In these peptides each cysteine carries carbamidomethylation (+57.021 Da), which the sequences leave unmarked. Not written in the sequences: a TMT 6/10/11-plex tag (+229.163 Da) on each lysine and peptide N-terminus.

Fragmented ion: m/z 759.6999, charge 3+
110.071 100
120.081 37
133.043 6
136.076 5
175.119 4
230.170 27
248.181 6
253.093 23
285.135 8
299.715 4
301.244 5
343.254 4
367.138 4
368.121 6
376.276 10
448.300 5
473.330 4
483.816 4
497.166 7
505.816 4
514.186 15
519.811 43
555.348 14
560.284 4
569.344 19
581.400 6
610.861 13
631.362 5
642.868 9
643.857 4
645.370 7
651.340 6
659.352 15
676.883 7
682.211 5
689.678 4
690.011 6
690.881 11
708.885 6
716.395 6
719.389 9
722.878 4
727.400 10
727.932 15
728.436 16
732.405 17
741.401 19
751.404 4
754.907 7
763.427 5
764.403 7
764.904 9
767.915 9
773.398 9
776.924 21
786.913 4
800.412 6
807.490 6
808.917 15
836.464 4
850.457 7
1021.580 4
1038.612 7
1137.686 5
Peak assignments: 514.186 y4, 343.254 b1, 299.715 b3(2+), 1038.612 b7, 519.811 b7(2+), 1137.686 b8, 569.344 b8(2+), 642.868 b9(2+), 722.878 b10(2+), 773.398 b11(2+), 808.917 b12(2+), 497.166 y4-NH3, 581.400 b3-NH3, 807.490 b5-NH3, 1021.580 b7-NH3, 764.403 b11-H2O(2+), 800.412 b12-NH3(2+), 253.093 int(HD), 285.135 int(FH), 367.138 int(HDN), 110.071 immonium H, 120.081 immonium F, 133.043 immonium C(cam), 230.170 intact tag, 764.904 b11-H2O(2+) 13C
Sequence: LVRPEVDVM[Oxidation]CTAFHDNE
ID confidence: 99%
Modified residues: oxidation on M9 | Elemental formula: C94[13C]4H154N25[15N]O32S2 | Precursor mass error: +0.5 ppm | Backbone bonds with an ion: 9 of 16 | Protein: Albumin (ALB, P02768) | Neutral mass: 2276.078 Da

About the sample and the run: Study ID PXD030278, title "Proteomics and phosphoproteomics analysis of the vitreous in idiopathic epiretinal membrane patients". The sample was sourced from Homo sapiens. The sample: material: vitreous humor. Digestion enzyme: trypsin. Mass spectrometer Orbitrap Exploris 480, fragmentation HCD.